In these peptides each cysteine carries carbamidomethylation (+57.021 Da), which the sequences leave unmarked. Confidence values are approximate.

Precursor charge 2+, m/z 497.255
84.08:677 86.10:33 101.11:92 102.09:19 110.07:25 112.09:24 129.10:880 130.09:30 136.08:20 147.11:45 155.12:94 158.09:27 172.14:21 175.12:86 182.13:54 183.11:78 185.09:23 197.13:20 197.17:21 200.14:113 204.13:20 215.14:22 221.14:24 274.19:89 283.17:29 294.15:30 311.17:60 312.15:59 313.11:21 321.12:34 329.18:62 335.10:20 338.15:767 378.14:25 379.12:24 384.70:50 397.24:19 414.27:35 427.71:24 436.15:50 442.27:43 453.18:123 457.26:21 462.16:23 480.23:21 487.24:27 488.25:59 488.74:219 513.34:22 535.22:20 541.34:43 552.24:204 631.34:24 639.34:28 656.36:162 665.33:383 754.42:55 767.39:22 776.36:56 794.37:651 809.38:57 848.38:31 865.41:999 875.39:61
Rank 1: KAELVDM[Dioxidation]R - probable, 90%
Calculated monoisotopic mass: 992.4961 Da | Intensity explained: 74% | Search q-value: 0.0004 | Neutral mass: 992.495 Da | Stretches of unproven order: none
Fragment ions:
- Imm-K-NH3, 84.08
- Imm-L/I, 86.10
- a1, 101.11
- Imm-R-NH3, 112.09
- y1-NH3, 158.09
- a2, 172.14
- y1, 175.12
- b2-H2O, 182.13
- b2-NH3, 183.11
- b2, 200.14
- b3-H2O, 311.17
- b3-NH3, 312.15
- y2-NH3, 321.12
- b3, 329.18
- y2, 338.15
- a4, 414.27
- y3-NH3, 436.15
- b4, 442.27
- y3, 453.18
- p-H2O 2+, 488.25
- p-NH3 2+, 488.74
- a5, 513.34
- y4-NH3, 535.22
- b5, 541.34
- y4, 552.24
- b6-NH3, 639.34
- b6, 656.36
- y5, 665.33
- y6-H2O, 776.36
- y6, 794.37
- y7-NH3, 848.38
- y7, 865.41

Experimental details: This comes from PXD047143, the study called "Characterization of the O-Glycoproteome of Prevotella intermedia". Derived from Prevotella intermedia ATCC 25611 = DSM 20706. Protein cleavage by trypsin. Spectra were acquired on Orbitrap Fusion Lumos.